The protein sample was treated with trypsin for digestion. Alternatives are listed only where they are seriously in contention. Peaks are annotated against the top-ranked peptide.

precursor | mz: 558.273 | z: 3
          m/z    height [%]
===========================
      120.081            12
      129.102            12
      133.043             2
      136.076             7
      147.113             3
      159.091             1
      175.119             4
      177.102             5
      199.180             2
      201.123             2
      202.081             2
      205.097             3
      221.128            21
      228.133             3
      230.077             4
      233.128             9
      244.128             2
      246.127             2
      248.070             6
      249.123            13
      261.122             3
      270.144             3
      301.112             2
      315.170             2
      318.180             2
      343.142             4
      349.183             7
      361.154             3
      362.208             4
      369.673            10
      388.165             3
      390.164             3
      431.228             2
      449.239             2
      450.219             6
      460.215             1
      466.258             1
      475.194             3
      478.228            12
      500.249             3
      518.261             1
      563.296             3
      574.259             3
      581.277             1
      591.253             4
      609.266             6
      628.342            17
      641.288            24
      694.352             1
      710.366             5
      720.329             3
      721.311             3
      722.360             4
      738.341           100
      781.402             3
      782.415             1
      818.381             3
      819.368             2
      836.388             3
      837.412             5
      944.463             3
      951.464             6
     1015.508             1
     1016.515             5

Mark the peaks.
imm. F: 120.08
imm. C(cam): 133.04
imm. Y: 136.08
y1: 175.12
int. IS: 201.12
a2: 221.13
int. IN: 228.13
int. PY-CO: 233.13
int. SC[+57.0215]: 248.07
b2: 249.12
int. PY: 261.12
int. ISC[+57.0215]-H2O: 343.14
y3: 349.18
int. ISC[+57.0215]: 361.15
b3: 362.21
y6^2: 369.67
int. C[+57.0215]IN: 388.17
int. PYE: 390.16
b4-H2O: 431.23
b4: 449.24
y4-H2O: 460.22
int. SC[+57.0215]IN: 475.19
y4: 478.23
a5: 581.28
b5-H2O: 591.25
b5: 609.27
y5: 641.29
y6-H2O: 720.33
y6-NH3: 721.31
b6: 722.36
y6: 738.34
b7-H2O: 818.38
b7-NH3: 819.37
b7: 836.39
y7: 837.41
y8: 951.46

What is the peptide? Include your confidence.
TFISC[+57.0215]INVPYESSR
ID confidence: 99%

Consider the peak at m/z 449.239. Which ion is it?
You are looking at b4 at m/z 449.239, which corresponds to the first 4 residues (TFIS), charge 1+.

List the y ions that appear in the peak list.
y1, y3, y4, y5, y6, y7 and y8.